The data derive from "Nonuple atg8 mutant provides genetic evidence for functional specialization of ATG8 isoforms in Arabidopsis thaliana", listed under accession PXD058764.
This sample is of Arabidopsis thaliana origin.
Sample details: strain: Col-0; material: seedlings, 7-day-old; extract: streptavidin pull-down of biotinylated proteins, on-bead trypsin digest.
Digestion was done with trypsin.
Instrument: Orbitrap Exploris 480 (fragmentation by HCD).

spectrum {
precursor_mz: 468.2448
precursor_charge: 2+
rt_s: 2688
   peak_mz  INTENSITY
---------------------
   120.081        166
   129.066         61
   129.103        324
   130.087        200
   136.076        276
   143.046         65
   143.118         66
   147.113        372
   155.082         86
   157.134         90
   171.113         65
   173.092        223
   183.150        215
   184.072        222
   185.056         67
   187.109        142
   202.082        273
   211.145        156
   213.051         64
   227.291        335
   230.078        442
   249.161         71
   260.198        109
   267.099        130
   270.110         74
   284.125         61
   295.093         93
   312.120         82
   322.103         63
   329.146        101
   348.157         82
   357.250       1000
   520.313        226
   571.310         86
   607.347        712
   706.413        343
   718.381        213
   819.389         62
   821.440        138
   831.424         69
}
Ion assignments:
- y3+, 357.250
- y5+, 607.347
- b2+, 230.078
- y1+, 147.113
- y6+, 706.413
- y1-H2O+, 129.103
- immonium Y, 136.076
- a2+, 202.082
- y4+, 520.313
- int PI-CO, 183.150
- y1-NH3+, 130.087
- int PI, 211.145
- int VS, 187.109
- y7+, 821.440
- y2+, 260.198
- b3+, 329.146
- int SYP, 348.157
- b3-NH3+, 312.120
- b2-NH3+, 213.051
Match: NDVSYPIK, high, 99%
Matched intensity: 69%
Bond coverage: 7 of 7
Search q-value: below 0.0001
Observed mass: 934.475 Da